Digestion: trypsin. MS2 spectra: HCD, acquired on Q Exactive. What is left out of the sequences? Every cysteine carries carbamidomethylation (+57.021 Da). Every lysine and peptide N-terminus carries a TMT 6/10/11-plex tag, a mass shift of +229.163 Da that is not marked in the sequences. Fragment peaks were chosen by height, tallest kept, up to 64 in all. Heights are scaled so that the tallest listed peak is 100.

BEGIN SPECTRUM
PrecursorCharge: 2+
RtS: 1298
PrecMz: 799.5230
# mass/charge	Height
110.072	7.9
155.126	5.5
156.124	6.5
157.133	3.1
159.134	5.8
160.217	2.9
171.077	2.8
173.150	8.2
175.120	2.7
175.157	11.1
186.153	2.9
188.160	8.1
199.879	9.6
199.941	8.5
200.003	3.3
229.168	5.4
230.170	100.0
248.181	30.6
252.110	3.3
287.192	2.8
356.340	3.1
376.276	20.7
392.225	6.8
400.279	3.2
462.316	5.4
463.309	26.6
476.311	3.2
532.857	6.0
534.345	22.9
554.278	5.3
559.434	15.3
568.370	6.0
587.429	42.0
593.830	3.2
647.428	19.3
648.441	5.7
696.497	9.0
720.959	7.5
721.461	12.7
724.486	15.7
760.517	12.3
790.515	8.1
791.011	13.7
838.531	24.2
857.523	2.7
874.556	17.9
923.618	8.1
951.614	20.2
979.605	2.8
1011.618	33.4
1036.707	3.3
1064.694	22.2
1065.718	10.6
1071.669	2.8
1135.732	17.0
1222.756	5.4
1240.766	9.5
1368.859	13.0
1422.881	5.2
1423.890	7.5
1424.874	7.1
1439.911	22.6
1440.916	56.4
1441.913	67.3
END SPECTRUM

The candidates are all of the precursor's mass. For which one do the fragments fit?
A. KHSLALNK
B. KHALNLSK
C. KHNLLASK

Answer: C
Matched ions (b and y): 6 for A, 9 for B and 17 for C.

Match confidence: near certain
Assigned peaks: 110.072 [imm. H] | 230.170 [cleaved tag] | 252.110 [internal-HN] | 376.276 [y1] | 463.309 [y2] | 476.311 [b4 2+] | 532.857 [b5 2+] | 534.345 [y3] | 559.434 [a1] | 568.370 [b6 2+] | 587.429 [b1] | 647.428 [y4] | 696.497 [a2] | 724.486 [b2] | 760.517 [y5] | 790.515 [precursor-H2O 2+] | 791.011 [precursor-NH3 2+] | 838.531 [b3] | 857.523 [y6-NH3] | 874.556 [y6] | 923.618 [a4] | 951.614 [b4] | 1011.618 [y7] | 1036.707 [a5] | 1064.694 [b5] | 1135.732 [b6] | 1222.756 [b7]